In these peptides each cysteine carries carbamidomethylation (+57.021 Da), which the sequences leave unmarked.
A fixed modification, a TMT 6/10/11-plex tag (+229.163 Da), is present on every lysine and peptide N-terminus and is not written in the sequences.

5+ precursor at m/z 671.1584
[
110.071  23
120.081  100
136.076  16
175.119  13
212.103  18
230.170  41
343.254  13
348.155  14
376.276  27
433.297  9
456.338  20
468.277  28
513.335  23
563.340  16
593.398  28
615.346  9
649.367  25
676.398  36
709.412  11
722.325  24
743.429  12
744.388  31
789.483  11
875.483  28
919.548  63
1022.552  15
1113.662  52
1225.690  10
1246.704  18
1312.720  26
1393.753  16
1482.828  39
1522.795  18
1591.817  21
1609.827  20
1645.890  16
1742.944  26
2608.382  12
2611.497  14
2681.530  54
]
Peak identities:
175.119  y(1) +R
1225.690  y(8)
1312.720  y(9) +S
1482.828  y(11) +GL
1645.890  y(12) +Y
1742.944  y(13) +P
2608.382  y(18)
468.277  b(2) +TH
615.346  b(3) +F
744.388  b(4) +E
1393.753  b(7) +YEK
1522.795  b(8) +E
1609.827  b(9) +S
1591.817  b(9)-H2O
348.155  int(SPY)
676.398  int(FNKG)
110.071  imm H
120.081  imm F
136.076  imm Y
230.170  tag ion
Candidate peptides:
#1 THFEYEKESPYGLSFNKGEVFR (firm)
Molecular formula: C147[13C]12H234N33[15N]3O43
Calculated mass: 3350.7544 Da
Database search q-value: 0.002
Species: Homo sapiens
Residues the ladder does not order: T1-H2, Y5-K7, G12-L13, F15-F21

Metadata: Sample organism: Homo sapiens. Sample conditions: material: esophageal biopsy; multiplexed: Barrett's esophagus, paired adjacent normal and non-Barrett's control biopsies. Enzymatic digestion was performed using trypsin. Source instrument: Q Exactive HF-X. Peaks come from MaxQuant's processed lists, in which most multiply charged fragments are given as 1+.